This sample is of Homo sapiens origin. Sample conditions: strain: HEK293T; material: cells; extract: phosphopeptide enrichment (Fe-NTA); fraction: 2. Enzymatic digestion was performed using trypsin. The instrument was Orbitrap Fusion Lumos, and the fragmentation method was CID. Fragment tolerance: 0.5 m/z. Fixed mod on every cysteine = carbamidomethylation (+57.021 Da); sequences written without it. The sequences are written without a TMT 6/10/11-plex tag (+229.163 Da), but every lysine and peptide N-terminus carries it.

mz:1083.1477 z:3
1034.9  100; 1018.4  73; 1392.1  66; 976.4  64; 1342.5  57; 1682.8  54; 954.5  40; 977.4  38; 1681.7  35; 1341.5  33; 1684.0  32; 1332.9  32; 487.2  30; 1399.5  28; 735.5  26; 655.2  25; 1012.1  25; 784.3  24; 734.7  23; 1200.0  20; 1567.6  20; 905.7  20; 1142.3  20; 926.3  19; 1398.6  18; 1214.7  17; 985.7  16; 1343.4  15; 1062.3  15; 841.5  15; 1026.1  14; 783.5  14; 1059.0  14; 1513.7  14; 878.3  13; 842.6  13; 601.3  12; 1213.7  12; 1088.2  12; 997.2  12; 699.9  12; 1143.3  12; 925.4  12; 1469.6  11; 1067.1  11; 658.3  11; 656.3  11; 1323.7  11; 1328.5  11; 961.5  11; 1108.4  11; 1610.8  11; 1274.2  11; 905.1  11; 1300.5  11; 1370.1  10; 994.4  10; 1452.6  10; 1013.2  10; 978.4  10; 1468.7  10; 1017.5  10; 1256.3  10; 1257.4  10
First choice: LGEEPEEEAQGPDAPAAAS[Phospho]LPGS[Phospho]PAPSQR
Probability: 0.95
Alternatives: LGEEPEEEAQGPDAPAAAS[Phospho]LPGSPAPS[Phospho]QR (0.05)
Share of listed intensity explained: 33%
Protein match: Formin-2 (FMN2, Q9NZ56)
Residues: 378-406
Residues whose order the peaks leave open: L1-E4, P5-E8, A9-Q10, G11-D13, A16-L20, P21-G22, P24-A25, P26-R29
Fragment ions for the leading candidate: 487.2 (y4), 655.2 (y6), 656.3 (y6 M+1), 658.3 (b4), 699.9 (y13++ or b11++), 735.5 (y14++), 784.3 (y15++), 841.5 (b14++), 878.3 (y9-H3PO4), 905.1 (y19-H3PO4++), 925.4 (y18++ or b16++), 976.4 (y9), 977.4 (y9 M+1), 1142.3 (b8), 1143.3 (b8 M+1), 1213.7 (b22++), 1300.5 (y13-H3PO4), 1341.5 (b10), 1398.6 (b11 or y13), 1469.6 (y14), 1610.8 (b13), 1681.7 (b14)